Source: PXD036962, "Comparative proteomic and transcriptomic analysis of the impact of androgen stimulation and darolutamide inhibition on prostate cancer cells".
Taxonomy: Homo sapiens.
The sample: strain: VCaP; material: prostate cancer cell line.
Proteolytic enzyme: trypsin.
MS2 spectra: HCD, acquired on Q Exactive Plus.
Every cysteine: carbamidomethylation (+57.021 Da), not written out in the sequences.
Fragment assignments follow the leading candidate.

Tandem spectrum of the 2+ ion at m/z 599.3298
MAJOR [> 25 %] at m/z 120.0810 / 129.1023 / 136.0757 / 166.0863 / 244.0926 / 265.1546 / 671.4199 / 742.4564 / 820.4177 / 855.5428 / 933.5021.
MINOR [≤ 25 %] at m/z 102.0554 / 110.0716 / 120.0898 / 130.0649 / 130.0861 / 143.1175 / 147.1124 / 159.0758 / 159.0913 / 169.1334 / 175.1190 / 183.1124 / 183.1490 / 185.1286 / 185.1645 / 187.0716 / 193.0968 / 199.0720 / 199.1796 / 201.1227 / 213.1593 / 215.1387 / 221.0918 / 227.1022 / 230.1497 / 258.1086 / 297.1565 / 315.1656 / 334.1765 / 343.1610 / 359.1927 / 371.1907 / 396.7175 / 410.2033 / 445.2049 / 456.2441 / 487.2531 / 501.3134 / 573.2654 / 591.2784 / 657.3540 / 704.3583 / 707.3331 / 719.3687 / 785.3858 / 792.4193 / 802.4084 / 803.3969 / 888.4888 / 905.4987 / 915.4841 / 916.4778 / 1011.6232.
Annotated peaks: 166.0863 is y1+, 265.1546 is y2+, 230.1497 is b2+, 359.1927 is b3+, 487.2531 is b4+, 657.3540 is b6+, 820.4177 is b7+, 933.5021 is b8+, 802.4084 is b7-H2O+, 803.3969 is b7-NH3+, 915.4841 is b8-H2O+, 916.4778 is b8-NH3+, 792.4193 is a7+, 185.1645 is IV-CO internal, 193.0968 is GY-CO internal, 213.1593 is IV internal, 221.0918 is GY internal, 258.1086 is EQ internal, 334.1765 is LGY internal, 371.1907 is EQL internal, 102.0554 is imm E, 120.0810 is imm F, 136.0757 is imm Y
Matches: {"TKEQLGYIVF": 0.99}
Modified residues: none | Elemental formula: C57H88N12O16 | Calculated mass: 1196.6441 Da | Mass error: +0.8 ppm | Share of listed intensity explained: 50% | Cleavages seen: 7 of 9 | Protein: Insulin-degrading enzyme (IDE, P14735) | Position in protein: 825-834 | Organism: Homo sapiens | Precursor neutral mass: 1196.645 Da | Termini: one end was not made by the enzyme | Stretches of unproven order: T1-K2, L5-G6